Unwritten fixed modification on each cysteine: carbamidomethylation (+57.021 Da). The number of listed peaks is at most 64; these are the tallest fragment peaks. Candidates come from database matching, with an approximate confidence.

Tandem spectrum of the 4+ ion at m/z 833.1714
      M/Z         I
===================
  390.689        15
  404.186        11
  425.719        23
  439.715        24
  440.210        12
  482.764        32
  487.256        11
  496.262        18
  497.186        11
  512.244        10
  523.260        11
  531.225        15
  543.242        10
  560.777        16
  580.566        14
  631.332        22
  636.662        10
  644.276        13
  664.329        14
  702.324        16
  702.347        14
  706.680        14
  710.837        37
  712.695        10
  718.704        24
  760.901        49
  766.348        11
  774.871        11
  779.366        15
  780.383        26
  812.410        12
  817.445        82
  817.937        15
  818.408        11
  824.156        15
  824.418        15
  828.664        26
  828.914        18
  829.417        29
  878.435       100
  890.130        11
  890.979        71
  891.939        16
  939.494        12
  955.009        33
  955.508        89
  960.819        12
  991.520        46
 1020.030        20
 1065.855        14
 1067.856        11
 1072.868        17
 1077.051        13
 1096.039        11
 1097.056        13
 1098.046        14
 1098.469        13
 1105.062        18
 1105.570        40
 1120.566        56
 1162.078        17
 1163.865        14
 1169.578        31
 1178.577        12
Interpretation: unassigned
Precursor neutral mass: 3328.656 Da

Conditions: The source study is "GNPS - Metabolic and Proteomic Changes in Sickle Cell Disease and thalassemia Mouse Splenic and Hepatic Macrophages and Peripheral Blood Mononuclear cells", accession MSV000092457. Sampled organism(s): Mus musculus. The study asks how macrophage metabolism and proteome are reprogrammed in two mouse models of beta-globin disorders: Berkeley sickle cell mice (Berk-ss) and beta-thalassemia mice (Hbbth3/+). Both are compared with background C57BL6/J mice. Spleen macrophages, liver macrophages and peripheral blood mononuclear cells were profiled by metabolomics and proteomics. Sample conditions: material: spleen macrophages; health: beta-thalassemia; genotype: Hbbth3/+ (heterozygous beta1/beta2 globin deletion). The digesting enzyme was trypsin. Mass spectrometer: timsTOF Pro 2.